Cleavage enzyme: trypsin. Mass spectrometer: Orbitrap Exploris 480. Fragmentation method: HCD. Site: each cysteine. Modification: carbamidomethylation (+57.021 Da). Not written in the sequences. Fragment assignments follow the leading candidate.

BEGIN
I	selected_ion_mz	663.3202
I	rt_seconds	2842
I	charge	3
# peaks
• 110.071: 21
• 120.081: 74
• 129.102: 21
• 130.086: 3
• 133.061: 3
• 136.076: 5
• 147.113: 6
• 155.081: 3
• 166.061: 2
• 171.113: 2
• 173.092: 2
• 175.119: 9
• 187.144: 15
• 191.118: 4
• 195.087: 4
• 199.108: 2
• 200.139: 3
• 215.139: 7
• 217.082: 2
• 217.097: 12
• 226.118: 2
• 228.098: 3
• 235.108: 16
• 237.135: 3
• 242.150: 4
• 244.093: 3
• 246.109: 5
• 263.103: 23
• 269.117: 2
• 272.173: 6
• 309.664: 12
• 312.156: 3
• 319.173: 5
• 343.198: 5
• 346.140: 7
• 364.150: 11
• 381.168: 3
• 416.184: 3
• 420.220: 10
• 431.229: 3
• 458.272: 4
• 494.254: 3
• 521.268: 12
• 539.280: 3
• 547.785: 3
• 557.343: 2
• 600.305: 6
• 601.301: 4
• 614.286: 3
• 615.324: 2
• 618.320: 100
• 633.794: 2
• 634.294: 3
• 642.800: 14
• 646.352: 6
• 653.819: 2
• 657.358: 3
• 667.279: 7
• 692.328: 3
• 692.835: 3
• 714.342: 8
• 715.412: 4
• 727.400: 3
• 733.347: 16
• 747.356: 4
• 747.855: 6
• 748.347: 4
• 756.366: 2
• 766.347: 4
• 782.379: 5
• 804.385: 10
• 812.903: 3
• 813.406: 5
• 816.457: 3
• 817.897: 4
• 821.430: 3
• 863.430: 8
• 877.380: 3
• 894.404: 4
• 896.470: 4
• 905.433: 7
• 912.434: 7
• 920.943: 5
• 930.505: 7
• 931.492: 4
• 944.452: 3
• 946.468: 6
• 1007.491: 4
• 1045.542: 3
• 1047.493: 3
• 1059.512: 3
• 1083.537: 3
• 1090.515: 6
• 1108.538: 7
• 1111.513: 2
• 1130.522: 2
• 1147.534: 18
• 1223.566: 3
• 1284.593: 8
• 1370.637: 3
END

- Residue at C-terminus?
  Arginine (R)

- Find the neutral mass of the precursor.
  1986.939 Da = 3 × (m/z − 1.00728).

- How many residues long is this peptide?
  A total of 19 residues.

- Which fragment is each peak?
  175.119: y1
319.173: y3
420.220: y4
521.268: y5
618.320: y6
309.664: y6^2
733.347: y7
804.385: y8
905.433: y9
1090.515: y11
1147.534: y12
1284.593: y13
642.800: y13^2
692.328: y14^2
756.366: y15^2
812.903: y16^2
863.430: y17^2
920.943: y18^2
263.103: b2
364.150: b3
1370.637: b13
600.305: y6-18
633.794: y13-18^2
747.356: y15-18^2
747.855: y15-17^2
912.434: y18-17^2
346.140: b3-18
235.108: a2
155.081: internal TA-18
171.113: internal PT-28
173.092: internal TA
187.144: internal TL-28
195.087: internal HG
199.108: internal PT
215.139: internal TL
217.082: internal DT
228.098: internal TGS-18
237.135: internal VH
242.150: internal LQ
246.109: internal TGS
343.198: internal TLQ
110.071: imm(H)
120.081: imm(F)
634.294: y13-18^2 isotope
692.835: y14^2 isotope
813.406: y16^2 isotope

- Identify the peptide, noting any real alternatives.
  FDTLQVHGGQTADPTTGSR - 99%

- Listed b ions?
  b2, b3 and b13.